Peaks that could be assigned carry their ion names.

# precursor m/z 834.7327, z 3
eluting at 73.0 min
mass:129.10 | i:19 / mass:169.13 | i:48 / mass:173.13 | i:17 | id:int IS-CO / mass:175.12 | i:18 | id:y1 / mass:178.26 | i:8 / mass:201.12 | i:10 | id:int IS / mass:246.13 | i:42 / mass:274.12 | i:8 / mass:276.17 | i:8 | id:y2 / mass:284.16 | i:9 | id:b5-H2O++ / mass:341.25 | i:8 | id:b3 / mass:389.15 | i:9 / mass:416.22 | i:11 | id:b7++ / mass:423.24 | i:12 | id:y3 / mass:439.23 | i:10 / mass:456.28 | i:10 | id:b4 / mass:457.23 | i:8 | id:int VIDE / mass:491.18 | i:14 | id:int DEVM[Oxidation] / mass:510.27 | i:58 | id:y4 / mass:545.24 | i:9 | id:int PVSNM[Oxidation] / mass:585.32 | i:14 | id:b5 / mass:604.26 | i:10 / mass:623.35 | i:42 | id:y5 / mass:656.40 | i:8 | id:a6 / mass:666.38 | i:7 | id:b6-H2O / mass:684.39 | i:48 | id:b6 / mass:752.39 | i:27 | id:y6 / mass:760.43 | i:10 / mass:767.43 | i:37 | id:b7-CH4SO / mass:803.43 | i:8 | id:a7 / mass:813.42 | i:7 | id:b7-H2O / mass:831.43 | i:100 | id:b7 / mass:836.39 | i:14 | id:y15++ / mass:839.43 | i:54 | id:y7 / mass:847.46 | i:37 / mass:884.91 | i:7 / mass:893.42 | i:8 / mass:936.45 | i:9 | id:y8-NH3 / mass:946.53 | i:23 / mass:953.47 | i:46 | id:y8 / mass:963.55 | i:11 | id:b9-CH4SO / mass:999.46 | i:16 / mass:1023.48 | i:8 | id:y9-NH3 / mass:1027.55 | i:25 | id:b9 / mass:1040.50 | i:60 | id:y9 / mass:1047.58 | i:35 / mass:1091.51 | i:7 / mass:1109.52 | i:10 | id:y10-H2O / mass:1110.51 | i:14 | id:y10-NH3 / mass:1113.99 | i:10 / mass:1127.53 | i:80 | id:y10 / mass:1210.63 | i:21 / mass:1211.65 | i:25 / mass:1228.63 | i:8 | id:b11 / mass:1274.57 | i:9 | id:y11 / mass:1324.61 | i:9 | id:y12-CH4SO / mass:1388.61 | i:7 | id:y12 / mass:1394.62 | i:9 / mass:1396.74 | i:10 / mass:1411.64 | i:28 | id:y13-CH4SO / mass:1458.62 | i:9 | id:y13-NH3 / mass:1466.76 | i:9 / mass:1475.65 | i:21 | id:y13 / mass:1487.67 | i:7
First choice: KVIDEVM[Oxidation]PVSNM[Oxidation]SSNSEISFTR, probability 0.99
Elemental formula: C104H172N28O39S2; Share of listed intensity explained: 70%; From protein: Shugoshin (SGO1, Q08490); Protein's organism: Saccharomyces cerevisiae; Precursor neutral mass: 2501.176 Da; Order taken from the database: K1-I3, P8-V9

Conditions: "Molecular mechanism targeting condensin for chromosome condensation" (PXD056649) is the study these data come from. Source organism: Saccharomyces cerevisiae. Recorded for this sample: material: recombinant full-length Sgo1 with condensin holo-complex; treatment: BS3 crosslinking; extract: gel band, GluC then trypsin digest. Proteolysis was carried out with trypsin. The instrument in this experiment was Orbitrap Fusion Lumos.